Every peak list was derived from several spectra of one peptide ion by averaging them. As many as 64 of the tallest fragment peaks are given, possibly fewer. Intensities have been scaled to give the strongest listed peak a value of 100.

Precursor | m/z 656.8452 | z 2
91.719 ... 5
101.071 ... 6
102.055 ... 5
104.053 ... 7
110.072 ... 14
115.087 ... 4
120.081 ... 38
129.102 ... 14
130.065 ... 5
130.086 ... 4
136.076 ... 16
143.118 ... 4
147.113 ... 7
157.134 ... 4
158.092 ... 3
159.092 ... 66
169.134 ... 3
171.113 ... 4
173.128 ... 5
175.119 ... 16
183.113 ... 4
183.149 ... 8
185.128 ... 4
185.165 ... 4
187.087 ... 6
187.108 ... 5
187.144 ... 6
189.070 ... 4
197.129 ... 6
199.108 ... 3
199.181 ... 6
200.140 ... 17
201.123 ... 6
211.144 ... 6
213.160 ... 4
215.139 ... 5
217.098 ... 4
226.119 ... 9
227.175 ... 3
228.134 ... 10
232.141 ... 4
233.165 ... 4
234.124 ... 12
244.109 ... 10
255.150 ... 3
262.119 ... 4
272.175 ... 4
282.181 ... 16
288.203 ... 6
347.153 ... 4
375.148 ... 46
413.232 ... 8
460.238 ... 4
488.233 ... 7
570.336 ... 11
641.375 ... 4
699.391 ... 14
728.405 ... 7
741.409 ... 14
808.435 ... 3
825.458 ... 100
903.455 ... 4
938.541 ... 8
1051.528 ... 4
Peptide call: MGWLPSAPQLGR - 0.99
Modifications: none; Matched intensity: 54%; Protein's organism: Escherichia coli
Ions assigned:
825.458	y8
159.092	imm W
375.148	b3
175.119	y1
570.336	y5
244.109	int GW
226.119	int PQ
413.232	y8^2
183.149	int LP-28
938.541	y9
728.405	y7
104.053	imm M
488.233	b4
101.071	imm Q
211.144	int LP
460.238	a4
232.141	y2
189.070	b2
641.375	y6
347.153	a3
143.118	int LG-28
171.113	int LG
808.435	y8-17
158.092	y1-17

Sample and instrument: The analysed material came from Escherichia coli. Fragmentation: HCD.